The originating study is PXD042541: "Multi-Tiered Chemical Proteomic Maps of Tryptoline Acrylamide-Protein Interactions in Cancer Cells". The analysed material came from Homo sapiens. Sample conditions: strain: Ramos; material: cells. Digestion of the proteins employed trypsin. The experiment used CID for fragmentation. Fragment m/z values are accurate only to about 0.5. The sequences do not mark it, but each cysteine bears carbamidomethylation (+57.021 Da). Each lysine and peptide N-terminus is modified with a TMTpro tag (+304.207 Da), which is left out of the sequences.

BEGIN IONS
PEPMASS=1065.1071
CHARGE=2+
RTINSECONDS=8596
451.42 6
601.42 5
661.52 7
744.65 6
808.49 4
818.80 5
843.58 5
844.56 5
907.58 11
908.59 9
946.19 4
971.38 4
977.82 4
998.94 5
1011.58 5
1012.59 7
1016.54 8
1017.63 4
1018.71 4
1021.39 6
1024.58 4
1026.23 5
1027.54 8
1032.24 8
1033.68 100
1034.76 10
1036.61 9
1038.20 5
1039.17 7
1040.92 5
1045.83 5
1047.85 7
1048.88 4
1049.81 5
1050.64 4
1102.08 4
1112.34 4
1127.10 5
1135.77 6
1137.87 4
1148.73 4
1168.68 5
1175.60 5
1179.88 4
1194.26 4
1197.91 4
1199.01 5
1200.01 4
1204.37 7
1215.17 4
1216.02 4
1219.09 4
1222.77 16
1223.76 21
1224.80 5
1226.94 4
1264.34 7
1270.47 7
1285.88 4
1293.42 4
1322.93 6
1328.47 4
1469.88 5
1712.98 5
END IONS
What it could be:
1. LSGVM[+15.9949]VPAPIQDLEALR | fairly confident, 90%
PTMs: oxidation on M5
Formula: C88[13C]7H162N22[15N]2O28S
Theoretical neutral mass: 2128.1887 Da
Precursor mass error: +5.2 ppm
Bonds covered: 5 of 16
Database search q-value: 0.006
Organism: Homo sapiens
Annotation:
m/z 601.42: y5
m/z 1222.77: y11
m/z 661.52: b4
m/z 808.49: b5
m/z 907.58: b6
m/z 1285.88: b10
m/z 1036.61: y9-H2O